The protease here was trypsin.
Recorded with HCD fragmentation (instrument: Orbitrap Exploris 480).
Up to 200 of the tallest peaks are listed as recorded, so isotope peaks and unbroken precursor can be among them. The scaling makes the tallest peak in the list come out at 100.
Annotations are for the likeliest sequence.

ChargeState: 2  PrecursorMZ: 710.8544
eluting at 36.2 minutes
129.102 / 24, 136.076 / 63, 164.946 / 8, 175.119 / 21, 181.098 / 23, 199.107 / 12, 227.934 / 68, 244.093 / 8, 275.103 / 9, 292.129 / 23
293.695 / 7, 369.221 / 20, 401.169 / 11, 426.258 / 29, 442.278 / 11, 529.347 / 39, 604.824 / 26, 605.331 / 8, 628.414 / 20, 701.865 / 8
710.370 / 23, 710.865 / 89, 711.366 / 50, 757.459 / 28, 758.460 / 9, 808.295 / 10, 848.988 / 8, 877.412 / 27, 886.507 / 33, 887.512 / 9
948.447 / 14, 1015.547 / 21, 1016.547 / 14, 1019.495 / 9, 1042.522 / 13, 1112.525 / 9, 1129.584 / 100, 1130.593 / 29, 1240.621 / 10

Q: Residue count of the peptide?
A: 12 residues in total.

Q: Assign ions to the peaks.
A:
- 175.119: y1
- 529.347: y5
- 628.414: y6
- 757.459: y7
- 886.507: y8
- 1015.547: y9
- 1129.584: y10
- 292.129: b2
- 1240.621: y11-NH3
- 275.103: b2-NH3
- 244.093: internal NE
- 136.076: Y immonium
- 758.460: y7 iso1
- 887.512: y8 iso1
- 1016.547: y9 iso1
- 1130.593: y10 iso1

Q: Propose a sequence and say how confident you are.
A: YQNEEEVGLAIR - 0.90

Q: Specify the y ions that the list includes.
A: y1, y5, y6, y7, y8, y9 and y10.

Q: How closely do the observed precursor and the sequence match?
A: The computed m/z is 710.8570; the error is therefore -3.6 ppm.